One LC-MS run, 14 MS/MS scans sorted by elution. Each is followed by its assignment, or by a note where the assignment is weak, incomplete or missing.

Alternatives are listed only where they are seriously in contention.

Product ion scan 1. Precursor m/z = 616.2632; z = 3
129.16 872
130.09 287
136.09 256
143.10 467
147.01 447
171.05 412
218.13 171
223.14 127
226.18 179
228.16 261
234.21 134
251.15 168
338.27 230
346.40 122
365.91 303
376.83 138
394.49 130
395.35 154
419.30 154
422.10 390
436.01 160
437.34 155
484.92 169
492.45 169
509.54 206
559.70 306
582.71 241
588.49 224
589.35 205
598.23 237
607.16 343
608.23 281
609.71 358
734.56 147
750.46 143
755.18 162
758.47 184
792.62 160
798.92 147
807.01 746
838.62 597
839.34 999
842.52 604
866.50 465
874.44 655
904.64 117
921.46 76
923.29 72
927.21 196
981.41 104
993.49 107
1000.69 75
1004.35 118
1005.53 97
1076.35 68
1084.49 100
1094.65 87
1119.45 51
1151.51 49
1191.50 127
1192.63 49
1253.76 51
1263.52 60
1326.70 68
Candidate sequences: no confident match
Measured neutral mass: 1845.768 Da

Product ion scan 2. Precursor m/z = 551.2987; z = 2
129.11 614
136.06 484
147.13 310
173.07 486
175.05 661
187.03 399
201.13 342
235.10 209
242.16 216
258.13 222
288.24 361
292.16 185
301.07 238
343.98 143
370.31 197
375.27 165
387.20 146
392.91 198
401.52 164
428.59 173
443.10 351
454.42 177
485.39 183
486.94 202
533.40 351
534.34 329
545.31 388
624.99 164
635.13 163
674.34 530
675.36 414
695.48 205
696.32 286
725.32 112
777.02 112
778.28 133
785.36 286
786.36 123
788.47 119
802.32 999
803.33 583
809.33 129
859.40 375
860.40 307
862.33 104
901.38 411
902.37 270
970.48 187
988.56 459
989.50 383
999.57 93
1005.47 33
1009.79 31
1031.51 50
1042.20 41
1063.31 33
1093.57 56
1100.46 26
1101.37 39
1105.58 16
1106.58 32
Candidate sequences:
* LSVQEQEIR: firm, 98%
Chemical formula: C46H80N14O17
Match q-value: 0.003
Species: Xenopus laevis
Measured neutral mass: 1100.583 Da
Residues the ladder does not order: Q6-E7
Ion assignments:
mz,ion
173.07,a2
175.05,y1
201.13,b2
288.24,y2
545.31,y4
674.34,y5
785.36,y6-17
786.36,y6-17 M+1
802.32,y6
803.33,y6 M+1
901.38,y7
902.37,y7 M+1
970.48,y8-18
988.56,y8

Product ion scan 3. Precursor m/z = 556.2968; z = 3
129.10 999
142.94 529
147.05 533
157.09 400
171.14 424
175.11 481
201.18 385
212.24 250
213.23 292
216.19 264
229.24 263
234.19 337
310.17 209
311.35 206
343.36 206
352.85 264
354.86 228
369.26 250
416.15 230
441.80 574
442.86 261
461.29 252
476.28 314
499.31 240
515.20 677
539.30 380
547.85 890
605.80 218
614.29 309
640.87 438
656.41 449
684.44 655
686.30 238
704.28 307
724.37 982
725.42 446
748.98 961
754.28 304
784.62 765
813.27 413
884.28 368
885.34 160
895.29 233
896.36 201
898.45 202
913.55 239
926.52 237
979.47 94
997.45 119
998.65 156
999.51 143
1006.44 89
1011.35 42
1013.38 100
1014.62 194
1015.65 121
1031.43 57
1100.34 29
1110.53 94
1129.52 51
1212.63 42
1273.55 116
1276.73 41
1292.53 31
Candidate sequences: not identified
Measured neutral mass: 1665.869 Da

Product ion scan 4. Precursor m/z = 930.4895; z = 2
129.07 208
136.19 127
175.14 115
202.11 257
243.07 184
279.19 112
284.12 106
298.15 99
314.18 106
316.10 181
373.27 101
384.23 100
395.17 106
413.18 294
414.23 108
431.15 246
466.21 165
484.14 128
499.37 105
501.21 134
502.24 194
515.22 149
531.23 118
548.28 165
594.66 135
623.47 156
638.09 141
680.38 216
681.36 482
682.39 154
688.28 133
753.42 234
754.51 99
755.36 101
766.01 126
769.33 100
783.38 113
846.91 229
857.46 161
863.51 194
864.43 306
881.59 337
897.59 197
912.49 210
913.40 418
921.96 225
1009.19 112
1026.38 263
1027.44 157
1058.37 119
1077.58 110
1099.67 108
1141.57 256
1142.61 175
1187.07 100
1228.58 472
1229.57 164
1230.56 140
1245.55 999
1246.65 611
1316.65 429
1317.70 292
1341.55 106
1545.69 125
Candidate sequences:
* IESTIAPASQNTVTVNSK: good, 90%
Chemical formula: C78H134N22O30
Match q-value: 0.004
Measured neutral mass: 1858.964 Da
Residues the ladder does not order: I1-E2, P7-A8, S9-V13, T14-K18
Ion assignments:
mz,ion
129.07,y1-18
243.07,b2
413.18,b4-18
414.23,b4-18 M+1
431.15,b4
531.23,y5-17
548.28,y5
623.47,y12(2+)
755.36,a8
766.01,y15(2+)
783.38,b8
1077.58,y10
1228.58,y12-17
1229.57,y12-17 M+1
1245.55,y12
1246.65,y12 M+1
1316.65,y13
1317.70,y13 M+1

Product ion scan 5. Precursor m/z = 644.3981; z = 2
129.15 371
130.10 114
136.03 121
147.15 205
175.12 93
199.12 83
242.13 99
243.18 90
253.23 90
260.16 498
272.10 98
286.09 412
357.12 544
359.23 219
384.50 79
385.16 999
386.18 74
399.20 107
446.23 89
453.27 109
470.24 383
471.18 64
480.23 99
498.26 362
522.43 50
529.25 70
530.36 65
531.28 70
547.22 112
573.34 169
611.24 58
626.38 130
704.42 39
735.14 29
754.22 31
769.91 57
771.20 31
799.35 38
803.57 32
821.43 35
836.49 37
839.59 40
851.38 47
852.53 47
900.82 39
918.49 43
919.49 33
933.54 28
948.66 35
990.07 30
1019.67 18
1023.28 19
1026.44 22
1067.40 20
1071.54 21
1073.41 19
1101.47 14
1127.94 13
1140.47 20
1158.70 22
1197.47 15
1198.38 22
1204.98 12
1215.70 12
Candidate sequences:
* ERVNFIRLLK: tentative, 45%
* none of these: tentative, 55%
Measured neutral mass: 1286.782 Da
Ion assignments:
mz,ion
129.15,y1-18
147.15,y1
242.13,y2-18
260.16,y2
286.09,b2
357.12,a3
385.16,b3
386.18,b3 M+1
529.25,y4
1158.70,y9

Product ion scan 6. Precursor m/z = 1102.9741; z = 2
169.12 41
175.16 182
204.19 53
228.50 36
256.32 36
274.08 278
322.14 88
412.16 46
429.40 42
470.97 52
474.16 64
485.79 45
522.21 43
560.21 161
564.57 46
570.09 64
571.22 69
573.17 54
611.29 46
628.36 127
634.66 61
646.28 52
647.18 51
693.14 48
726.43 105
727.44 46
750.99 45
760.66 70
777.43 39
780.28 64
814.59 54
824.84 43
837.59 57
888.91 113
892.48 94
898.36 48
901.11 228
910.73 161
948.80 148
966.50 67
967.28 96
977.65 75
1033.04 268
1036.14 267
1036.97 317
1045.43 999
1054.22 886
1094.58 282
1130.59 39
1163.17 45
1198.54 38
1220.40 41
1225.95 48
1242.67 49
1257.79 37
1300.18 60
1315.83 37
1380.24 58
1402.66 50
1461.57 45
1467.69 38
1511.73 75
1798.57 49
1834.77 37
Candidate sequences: unknown
Measured neutral mass: 2203.934 Da

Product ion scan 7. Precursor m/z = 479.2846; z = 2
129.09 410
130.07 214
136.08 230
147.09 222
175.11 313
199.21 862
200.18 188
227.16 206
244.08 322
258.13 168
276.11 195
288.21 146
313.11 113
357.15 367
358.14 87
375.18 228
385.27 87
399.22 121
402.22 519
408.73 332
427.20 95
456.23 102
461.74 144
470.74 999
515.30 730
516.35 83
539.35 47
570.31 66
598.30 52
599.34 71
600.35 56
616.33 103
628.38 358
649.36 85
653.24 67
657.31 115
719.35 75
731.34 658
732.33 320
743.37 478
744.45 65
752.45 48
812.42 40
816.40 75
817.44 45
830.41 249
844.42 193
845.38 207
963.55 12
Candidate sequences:
* LLDQIVEK: firm, 98%
Chemical formula: C43H76N10O14
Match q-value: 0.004
Measured neutral mass: 956.555 Da
Residues the ladder does not order: Q4-I5
Ion assignments:
mz,ion
129.09,y1-18
147.09,y1
199.21,a2
227.16,b2
258.13,y2-18
276.11,y2
357.15,y3-18 or y6-18(2+)
375.18,y3
598.30,y5-18
599.34,y5-17
616.33,y5
731.34,y6
732.33,y6 M+1
844.42,y7

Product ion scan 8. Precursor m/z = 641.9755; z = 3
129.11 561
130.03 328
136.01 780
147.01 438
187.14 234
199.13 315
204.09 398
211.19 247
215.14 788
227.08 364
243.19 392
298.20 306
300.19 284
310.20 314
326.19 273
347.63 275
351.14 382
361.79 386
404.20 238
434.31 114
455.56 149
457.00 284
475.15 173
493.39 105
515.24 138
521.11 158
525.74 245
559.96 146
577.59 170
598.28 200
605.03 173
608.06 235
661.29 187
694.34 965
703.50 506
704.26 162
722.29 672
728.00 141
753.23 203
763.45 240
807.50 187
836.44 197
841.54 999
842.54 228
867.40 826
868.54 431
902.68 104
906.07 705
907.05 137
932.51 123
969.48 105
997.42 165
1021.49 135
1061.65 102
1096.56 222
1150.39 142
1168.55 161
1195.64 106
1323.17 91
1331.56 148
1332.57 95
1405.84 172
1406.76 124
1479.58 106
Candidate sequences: unknown
Measured neutral mass: 1922.905 Da

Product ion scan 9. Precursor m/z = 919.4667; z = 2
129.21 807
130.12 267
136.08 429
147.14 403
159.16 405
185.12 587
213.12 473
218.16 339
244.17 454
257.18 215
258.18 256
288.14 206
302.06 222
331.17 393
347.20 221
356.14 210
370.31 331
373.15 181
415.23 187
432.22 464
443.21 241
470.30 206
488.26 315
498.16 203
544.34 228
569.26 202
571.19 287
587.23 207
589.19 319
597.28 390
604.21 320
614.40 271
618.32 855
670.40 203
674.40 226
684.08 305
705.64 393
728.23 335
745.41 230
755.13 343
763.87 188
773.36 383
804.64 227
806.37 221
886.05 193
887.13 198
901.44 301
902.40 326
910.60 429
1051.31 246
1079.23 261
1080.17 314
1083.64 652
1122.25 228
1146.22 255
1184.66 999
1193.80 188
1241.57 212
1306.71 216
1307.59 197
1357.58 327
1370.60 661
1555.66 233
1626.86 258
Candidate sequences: none found
Measured neutral mass: 1836.919 Da

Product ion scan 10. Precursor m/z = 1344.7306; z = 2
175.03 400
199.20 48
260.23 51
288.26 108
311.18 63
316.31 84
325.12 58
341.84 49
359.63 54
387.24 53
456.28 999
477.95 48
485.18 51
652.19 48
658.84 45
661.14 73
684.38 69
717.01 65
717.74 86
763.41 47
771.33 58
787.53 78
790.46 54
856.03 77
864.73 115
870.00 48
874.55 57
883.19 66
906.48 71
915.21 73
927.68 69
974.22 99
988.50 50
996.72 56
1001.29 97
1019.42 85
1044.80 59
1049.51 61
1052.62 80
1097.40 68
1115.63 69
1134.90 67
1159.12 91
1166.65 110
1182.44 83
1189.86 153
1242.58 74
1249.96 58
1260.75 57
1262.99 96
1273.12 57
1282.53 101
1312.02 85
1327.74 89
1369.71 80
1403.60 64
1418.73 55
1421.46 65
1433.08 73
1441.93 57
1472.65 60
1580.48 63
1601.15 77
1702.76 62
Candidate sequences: no reliable match
Measured neutral mass: 2687.447 Da

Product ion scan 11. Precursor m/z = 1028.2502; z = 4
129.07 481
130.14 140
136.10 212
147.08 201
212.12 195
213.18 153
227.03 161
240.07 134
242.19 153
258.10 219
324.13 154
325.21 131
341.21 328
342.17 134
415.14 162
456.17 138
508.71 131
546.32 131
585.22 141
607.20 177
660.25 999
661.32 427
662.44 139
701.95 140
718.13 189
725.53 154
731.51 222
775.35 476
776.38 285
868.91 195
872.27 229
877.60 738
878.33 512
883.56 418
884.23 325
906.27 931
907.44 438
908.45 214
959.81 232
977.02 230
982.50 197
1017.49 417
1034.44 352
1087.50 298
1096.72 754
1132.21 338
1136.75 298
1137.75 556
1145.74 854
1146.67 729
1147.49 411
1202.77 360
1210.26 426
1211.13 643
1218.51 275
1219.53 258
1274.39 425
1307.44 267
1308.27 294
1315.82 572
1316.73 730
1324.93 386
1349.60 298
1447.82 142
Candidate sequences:
* QTLLEKEYFLTSANSHQEAVEQTIMALQMDPDSDVK: good, 90%
Chemical formula: C177H281N45O63S2
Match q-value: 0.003
Measured neutral mass: 4108.972 Da
Residues the ladder does not order: Q1-L4, K6-V20, P31-V35
Ion assignments:
mz,ion
129.07,y1-18
136.10,imm. Y
147.08,y1
212.12,b2-18
456.17,b4
585.22,b5
660.25,y6
661.32,y6 M+1
775.35,y7
776.38,y7 M+1
883.56,b23(3+)
906.27,y8
907.44,y8 M+1
1034.44,y9
1087.50,b19-17(2+) or b19-18(2+)
1136.75,b20-18(2+)
1145.74,b20(2+)
1147.49,y10
1210.26,b21(2+)
1218.51,y11
1219.53,y11 M+1
1274.39,b22(2+)
1315.82,b23-18(2+)
1324.93,b23(2+)
1349.60,y12

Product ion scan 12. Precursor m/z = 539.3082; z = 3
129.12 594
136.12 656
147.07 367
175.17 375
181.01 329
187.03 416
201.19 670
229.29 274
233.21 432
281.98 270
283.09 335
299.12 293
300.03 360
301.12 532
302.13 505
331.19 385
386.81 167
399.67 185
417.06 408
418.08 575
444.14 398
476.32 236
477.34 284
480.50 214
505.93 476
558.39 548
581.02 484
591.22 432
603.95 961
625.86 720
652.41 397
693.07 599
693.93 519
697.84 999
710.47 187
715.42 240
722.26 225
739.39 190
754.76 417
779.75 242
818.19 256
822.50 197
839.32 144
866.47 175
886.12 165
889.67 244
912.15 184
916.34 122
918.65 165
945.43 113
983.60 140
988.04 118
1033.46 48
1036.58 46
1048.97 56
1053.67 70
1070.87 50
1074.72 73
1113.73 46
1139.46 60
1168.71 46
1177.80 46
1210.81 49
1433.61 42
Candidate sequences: unknown
Measured neutral mass: 1614.903 Da

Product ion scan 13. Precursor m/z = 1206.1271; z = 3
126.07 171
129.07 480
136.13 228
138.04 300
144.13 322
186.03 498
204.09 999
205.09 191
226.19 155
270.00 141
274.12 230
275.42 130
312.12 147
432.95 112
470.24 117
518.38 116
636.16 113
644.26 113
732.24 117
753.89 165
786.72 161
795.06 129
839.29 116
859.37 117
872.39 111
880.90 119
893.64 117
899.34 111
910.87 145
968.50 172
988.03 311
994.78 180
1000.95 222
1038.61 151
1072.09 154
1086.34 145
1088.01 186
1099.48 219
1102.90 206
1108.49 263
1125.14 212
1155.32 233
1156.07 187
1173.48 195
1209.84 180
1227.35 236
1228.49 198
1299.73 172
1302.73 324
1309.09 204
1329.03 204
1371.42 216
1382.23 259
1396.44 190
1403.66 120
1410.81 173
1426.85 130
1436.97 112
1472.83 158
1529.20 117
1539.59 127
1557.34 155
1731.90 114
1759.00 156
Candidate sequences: no confident match
Measured neutral mass: 3615.359 Da

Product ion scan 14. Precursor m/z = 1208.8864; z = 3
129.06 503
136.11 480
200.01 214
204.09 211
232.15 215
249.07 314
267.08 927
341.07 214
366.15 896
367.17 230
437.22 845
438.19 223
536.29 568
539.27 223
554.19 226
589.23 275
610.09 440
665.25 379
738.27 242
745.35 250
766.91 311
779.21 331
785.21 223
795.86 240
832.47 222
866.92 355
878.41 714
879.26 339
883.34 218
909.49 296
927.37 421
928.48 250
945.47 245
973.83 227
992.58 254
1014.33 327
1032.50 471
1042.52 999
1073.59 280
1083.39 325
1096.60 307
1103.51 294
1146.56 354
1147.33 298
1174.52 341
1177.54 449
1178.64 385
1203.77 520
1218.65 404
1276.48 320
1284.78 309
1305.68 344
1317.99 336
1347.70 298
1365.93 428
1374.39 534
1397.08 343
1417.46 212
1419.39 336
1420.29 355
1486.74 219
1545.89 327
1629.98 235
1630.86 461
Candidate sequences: no reliable match
Measured neutral mass: 3623.637 Da

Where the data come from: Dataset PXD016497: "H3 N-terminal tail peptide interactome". Derived from Xenopus laevis. The digestion used trypsin. Data were collected with HCD fragmentation on Orbitrap Fusion. Fragments were measured at unit resolution, so match them within 0.5 m/z.